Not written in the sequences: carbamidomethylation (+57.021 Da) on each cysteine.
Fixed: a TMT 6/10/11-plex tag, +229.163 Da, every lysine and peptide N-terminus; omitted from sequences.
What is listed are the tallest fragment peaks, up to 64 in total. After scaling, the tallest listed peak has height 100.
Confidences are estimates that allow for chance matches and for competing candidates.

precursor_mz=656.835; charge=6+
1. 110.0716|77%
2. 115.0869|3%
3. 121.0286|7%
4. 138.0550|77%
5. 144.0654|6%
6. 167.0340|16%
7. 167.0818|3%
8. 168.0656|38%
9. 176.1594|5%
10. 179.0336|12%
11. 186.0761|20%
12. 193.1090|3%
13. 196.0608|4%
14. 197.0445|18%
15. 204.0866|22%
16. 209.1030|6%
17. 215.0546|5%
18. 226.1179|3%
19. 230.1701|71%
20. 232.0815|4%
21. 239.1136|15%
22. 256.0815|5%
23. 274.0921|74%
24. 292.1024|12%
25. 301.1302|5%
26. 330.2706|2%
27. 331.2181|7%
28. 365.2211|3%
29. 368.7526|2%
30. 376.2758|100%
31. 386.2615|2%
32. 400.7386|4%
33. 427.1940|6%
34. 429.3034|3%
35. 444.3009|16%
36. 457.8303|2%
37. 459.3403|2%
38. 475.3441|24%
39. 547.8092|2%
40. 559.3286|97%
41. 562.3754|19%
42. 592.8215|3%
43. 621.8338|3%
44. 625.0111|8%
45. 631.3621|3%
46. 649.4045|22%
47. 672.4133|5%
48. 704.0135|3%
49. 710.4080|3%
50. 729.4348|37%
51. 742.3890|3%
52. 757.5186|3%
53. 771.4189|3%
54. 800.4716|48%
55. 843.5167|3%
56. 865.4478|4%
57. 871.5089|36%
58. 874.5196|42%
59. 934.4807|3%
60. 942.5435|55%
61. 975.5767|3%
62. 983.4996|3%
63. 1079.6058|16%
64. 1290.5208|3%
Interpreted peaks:
376.2758 y1
559.3286 b3
110.0716 Imm-H
230.1701 cleaved tag
942.5435 b8
800.4716 b6
874.5196 y6
729.4348 b5
871.5089 b7
475.3441 y2
649.4045 y4
562.3754 y3
1079.6058 b9
444.3009 b2
239.1136 internal TH
625.0111 b14+++
331.2181 b1
209.1030 internal AH
427.1940 internal STHT
301.1302 internal HY
672.4133 b4
983.4996 y17-H3PO4++
226.1179 internal PQ
631.3621 internal TGDK
843.5167 a7
429.3034 internal KA
621.8338 b10++
547.8092 y8-H2O++
Putative peptide: TIDLGAAAHYTGDKAS[Phospho]PDQNASTHTPQSSVK
Posterior probability: 0.50
Other candidates: TIDLGAAAHYTGDKASPDQNASTHT[Phospho]PQSSVK (prob. 0.20); TIDLGAAAHYTGDKASPDQNAS[Phospho]THTPQSSVK (prob. 0.10); TIDLGAAAHYTGDKASPDQNAST[Phospho]HTPQSSVK (prob. 0.10)
The site of the modification is ambiguous.
Protein match: Clathrin interactor 1 (CLINT1, Q14677)
Taxon: Homo sapiens

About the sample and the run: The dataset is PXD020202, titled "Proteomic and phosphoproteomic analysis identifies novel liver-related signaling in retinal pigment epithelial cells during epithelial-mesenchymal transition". Derived from Homo sapiens. Urea lysis, reduction/alkylation, trypsin digestion, TMT 10-plex labelling, high-pH reversed-phase fractionation (24 global, 12 Fe3+-IMAC phospho fractions), nano C18 LC on Q Exactive, data-dependent HCD top 12. Recorded for this sample: strain: hiPSC-derived retinal pigment epithelium (from IMR-90 fibroblast iPSCs); material: cells. Proteins were cut into peptides with trypsin. Measured on Q Exactive. The software merged each recognised isotope cluster into one peak at charge 1.